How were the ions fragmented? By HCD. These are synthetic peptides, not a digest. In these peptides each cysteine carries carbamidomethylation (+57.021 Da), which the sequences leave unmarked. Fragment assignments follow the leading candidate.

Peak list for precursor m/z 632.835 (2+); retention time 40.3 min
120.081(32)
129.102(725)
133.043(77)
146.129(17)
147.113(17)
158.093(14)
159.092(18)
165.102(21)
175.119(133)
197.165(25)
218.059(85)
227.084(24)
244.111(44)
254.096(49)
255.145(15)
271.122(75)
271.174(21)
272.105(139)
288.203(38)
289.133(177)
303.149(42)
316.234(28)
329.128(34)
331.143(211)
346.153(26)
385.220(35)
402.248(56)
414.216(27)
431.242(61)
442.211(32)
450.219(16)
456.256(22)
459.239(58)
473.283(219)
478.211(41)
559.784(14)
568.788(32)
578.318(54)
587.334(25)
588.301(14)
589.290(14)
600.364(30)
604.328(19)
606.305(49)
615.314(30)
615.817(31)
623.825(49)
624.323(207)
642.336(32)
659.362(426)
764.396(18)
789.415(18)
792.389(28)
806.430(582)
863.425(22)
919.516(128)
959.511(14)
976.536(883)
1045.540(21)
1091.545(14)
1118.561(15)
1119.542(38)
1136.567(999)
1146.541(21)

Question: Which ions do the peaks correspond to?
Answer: y1 at 175.119, y2 at 288.203, y3 at 402.248, y4 at 473.283, y5 at 659.362, y6 at 806.430, y7 at 919.516, y8 at 976.536, y9 at 1136.567, y9²⁺ at 568.788, b2 at 289.133, b3 at 346.153, b4 at 459.239, b5 at 606.305, b6 at 792.389, b7 at 863.425, y1-NH3 at 158.093, y2-NH3 at 271.174, y3-NH3 at 385.220, y4-NH3 at 456.256, y5-NH3 at 642.336, y8-NH3 at 959.511, y9-NH3 at 1119.542, b2-H2O at 271.122, b2-NH3 at 272.105, b3-NH3 at 329.128, b4-NH3 at 442.211, b5-H2O at 588.301, a4 at 431.242, a6 at 764.396, parent-H2O²⁺ at 623.825, parent-NH3²⁺ at 624.323, int CG at 218.059, int CGL at 331.143, int CGLF at 478.211, Imm-F at 120.081, Imm-C(cam) at 133.043, Imm-W at 159.092

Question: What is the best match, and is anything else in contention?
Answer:
1) KCGLFWANLR (confidence 99%)

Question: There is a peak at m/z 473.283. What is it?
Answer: The signal at m/z 473.283 is annotated y4: the last 4 residues (ANLR), charge 1+.